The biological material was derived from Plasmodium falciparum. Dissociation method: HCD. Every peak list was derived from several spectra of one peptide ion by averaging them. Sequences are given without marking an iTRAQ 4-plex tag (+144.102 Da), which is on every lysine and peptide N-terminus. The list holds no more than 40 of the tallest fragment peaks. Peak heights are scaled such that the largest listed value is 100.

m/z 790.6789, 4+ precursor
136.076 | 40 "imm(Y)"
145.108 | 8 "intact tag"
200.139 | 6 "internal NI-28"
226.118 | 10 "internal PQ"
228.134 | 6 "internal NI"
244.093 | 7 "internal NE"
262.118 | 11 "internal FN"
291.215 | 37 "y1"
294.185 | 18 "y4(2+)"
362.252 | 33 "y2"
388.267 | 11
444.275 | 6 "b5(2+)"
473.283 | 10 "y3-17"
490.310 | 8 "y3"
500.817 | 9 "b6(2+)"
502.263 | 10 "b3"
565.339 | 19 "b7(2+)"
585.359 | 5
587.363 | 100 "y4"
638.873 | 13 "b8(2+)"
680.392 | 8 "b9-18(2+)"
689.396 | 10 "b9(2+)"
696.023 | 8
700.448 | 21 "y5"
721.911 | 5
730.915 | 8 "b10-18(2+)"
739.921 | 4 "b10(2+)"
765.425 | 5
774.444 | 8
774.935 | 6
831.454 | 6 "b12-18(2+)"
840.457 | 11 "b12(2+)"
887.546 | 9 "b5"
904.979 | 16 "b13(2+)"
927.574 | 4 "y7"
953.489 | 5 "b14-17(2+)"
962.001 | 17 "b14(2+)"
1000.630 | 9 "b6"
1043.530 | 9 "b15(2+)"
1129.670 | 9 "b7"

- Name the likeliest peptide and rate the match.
  EIDKLIEFTTSNENYFNILPQAK
Probability: 0.99

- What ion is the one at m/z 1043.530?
  The m/z 1043.530 peak is b15(2+), meaning the first 15 residues (EIDKLIEFTTSNENY), charge 2+.

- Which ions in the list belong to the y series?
  y1, y2, y3, y4, y5 and y7.

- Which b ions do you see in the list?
  b3, b5, b6, b7, b8, b9, b10, b12, b13, b14 and b15.